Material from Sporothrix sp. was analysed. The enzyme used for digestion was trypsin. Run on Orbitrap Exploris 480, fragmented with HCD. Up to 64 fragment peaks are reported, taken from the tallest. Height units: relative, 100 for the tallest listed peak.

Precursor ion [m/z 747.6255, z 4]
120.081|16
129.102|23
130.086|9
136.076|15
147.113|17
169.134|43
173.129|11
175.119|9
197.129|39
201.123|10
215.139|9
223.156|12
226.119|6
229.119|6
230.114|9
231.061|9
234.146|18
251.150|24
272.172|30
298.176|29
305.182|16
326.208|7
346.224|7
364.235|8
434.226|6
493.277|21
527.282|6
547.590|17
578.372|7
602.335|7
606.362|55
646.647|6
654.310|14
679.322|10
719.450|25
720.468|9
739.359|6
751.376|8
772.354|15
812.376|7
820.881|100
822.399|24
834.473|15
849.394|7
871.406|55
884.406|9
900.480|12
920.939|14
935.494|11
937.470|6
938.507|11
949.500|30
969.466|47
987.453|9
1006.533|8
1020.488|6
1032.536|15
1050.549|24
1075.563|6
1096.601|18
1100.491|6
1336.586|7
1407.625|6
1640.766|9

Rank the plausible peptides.
HLLELIDDTPVTPGETRPAYDGYEASK 0.99

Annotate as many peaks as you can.
  147.113 y1
  234.146 y2
  305.182 y3
  434.226 y4
  654.310 y6
  1100.491 y10
  679.322 y12 2+
  772.354 y14 2+
  1640.766 y15
  820.881 y15 2+
  547.590 y15 3+
  871.406 y16 2+
  920.939 y17 2+
  969.466 y18 2+
  646.647 y18 3+
  251.150 b2
  364.235 b3
  493.277 b4
  606.362 b5
  719.450 b6
  834.473 b7
  949.500 b8
  1050.549 b9
  129.102 y1-H2O
  130.086 y1-NH3
  812.376 y15-NH3 2+
  346.224 b3-H2O
  1032.536 b9-H2O
  935.494 b17-H2O 2+
  223.156 a2
  169.134 int PV-CO
  173.129 int VT-CO
  197.129 int PV
  201.123 int VT
  229.119 int ID
  231.061 int DD
  298.176 int TPV
  136.076 immonium Y